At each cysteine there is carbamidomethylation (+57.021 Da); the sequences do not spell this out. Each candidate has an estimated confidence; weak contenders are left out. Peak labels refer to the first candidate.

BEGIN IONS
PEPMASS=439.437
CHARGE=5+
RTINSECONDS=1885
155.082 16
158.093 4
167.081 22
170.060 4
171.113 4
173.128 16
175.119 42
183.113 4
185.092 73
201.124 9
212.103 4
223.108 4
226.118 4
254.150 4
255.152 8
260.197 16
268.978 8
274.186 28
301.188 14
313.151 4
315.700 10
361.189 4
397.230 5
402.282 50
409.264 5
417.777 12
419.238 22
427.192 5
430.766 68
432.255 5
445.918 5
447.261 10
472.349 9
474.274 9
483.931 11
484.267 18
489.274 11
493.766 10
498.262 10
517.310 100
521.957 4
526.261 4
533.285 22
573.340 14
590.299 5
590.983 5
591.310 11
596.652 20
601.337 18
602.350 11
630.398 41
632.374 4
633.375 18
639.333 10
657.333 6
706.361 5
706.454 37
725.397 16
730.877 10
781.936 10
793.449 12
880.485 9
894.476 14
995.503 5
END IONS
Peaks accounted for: y1-17 (158.093), y1 (175.119), y2 (274.186), y5^2 (315.700), a3 (361.189), y6^2 (397.230), y3 (402.282), y11^3 (445.918), y12^3 (483.931), y12^3 13C (484.267), y4 (517.310), y10-17^2 (602.350), y5 (630.398), b11^2 (657.333), y12^2 (725.397), y13^2 (781.936), y6 (793.449), y7 (880.485), y15-17^2 (894.476)
Suggested sequence: [Carbamyl]-ITMQNLNDRLASYLDKVR, 45%; alternatively [Carbamyl]-LTMQNLNDRLASYLDKVR, 45%

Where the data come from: The sample derives from Mus musculus. The study asks how the GPCR Gpr54, activated by kisspeptin-10 (Kp-10), controls Src kinase activity in osteoclasts. Gpr54 was immunoprecipitated from RAW264.7 macrophage lysates with or without 20 minutes of Kp-10 treatment, and co-precipitated proteins, especially phosphatases, were identified by label-free mass spectrometry. Anti-Gpr54 co-IP from RAW264.7 whole-cell lysates; on-bead urea/DTT/iodoacetamide, trypsin digestion; nanoLC C18 (15 cm MagicC18) 100 min acetonitrile gradient; Q Exactive data-dependent top-10 MS/MS; Proteome Discoverer label-free search. Enzyme: trypsin. Instrument = Q Exactive; fragmentation = HCD.